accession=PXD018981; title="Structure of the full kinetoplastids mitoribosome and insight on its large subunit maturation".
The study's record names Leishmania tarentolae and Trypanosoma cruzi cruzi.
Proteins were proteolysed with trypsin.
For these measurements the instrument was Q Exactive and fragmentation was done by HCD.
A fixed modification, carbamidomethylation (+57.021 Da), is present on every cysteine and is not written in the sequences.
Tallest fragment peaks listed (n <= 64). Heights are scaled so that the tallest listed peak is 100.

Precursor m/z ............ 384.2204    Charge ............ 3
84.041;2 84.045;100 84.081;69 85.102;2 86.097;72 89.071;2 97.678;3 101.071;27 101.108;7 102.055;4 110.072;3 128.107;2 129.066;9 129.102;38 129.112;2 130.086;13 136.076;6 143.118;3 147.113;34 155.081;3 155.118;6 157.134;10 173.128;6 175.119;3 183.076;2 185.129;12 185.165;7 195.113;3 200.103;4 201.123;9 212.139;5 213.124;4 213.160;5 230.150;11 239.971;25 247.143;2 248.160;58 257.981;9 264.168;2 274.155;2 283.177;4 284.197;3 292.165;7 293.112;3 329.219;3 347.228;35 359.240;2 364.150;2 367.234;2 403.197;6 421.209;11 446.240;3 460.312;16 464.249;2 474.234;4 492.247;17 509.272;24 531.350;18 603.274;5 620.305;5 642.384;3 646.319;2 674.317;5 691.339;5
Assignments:
147.113  y1 +K
248.160  y2 +T
347.228  y3 +V
460.312  y4 +L
531.350  y5 +A
292.165  b2 +KY
421.209  b3 +E
492.247  b4 +A
620.305  b5 +Q
691.339  b6 +A
129.102  y1-H2O
130.086  y1-NH3
230.150  y2-H2O
329.219  y3-H2O
642.384  y6-NH3
274.155  b2-H2O
403.197  b3-H2O
474.234  b4-H2O
603.274  b5-NH3
674.317  b6-NH3
101.108  a1
264.168  a2
464.249  a4
157.134  int. AL-CO
173.128  int. VT-CO
185.129  int. AL
185.165  int. LV-CO
200.103  int. AQ
201.123  int. VT
213.160  int. LV
284.197  int. ALV
293.112  int. YE
364.150  int. YEA
84.045  E-H2O immonium
84.081  K-NH3 immonium
86.097  L/I immonium
101.071  Q immonium
102.055  E immonium
136.076  Y immonium
Putative IDs:
- KYEAQALVTK, probability 0.99
Modifications: none | Bond coverage: 8 of 9 | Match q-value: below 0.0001 | Source protein: Ribosomal protein S9 (LtaPh_2314400, A0A640KID9) | Protein positions: 164-173 | Order taken from the database: K1-Y2